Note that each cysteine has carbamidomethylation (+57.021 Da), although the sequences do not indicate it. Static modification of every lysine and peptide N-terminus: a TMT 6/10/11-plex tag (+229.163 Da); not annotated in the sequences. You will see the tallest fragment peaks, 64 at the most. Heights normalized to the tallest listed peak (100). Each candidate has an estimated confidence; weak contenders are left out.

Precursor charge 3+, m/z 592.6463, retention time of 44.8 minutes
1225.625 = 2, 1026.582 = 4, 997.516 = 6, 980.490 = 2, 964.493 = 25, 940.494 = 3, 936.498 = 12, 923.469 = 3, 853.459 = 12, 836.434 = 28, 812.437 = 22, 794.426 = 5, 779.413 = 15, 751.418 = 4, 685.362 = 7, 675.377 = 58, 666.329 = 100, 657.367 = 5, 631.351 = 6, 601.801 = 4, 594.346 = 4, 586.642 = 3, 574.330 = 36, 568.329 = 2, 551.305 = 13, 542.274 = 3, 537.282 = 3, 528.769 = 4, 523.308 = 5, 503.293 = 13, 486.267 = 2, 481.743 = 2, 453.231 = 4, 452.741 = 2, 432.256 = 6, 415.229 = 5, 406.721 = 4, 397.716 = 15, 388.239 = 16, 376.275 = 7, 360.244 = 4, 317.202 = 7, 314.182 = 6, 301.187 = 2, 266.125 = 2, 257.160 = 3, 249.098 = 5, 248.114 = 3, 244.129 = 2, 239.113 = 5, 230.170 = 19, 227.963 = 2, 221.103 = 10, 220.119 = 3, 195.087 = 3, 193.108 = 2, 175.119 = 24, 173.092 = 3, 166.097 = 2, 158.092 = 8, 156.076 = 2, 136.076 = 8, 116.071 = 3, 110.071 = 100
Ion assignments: 175.119 y1+, 432.256 y4+, 503.293 y5+, 574.330 y6+, 675.377 y7+, 812.437 y8+, 406.721 y8++, 940.494 y9+, 997.516 y10+, 1225.625 y12+, 317.202 b1+, 388.239 b2+, 551.305 b3+, 666.329 b4+, 779.413 b5+, 836.434 b6+, 964.493 b7+, 601.801 b9++, 158.092 y1-NH3+, 257.160 y2-NH3+, 314.182 y3-NH3+, 415.229 y4-NH3+, 486.267 y5-NH3+, 657.367 y7-H2O+, 794.426 y8-H2O+, 397.716 y8-H2O++, 923.469 y9-NH3+, 980.490 y10-NH3+, 542.274 b8-H2O++, 360.244 a2+, 523.308 a3+, 751.418 a5+, 936.498 a7+, 586.642 p-H2O+++, 173.092 TA internal, 221.103 HT-H2O internal, 239.113 HT internal, 244.129 TAA internal, 266.125 QH internal, 110.071 imm(H), 136.076 imm(Y), 230.170 intact tag
Matches:
1) SAYDLGQHTAATGVR (confident)
Modifications: only the fixed ones
Formula: C73[13C]4H123N22[15N]O25
Calculated mass: 1774.9165 Da
Explained intensity: 88%
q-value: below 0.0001
Organism: Drosophila melanogaster

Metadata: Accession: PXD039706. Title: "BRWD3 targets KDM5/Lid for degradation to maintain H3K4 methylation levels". Origin (species): Drosophila melanogaster. Proteolytic enzyme: trypsin. Instrument = Orbitrap Fusion; fragmentation = HCD.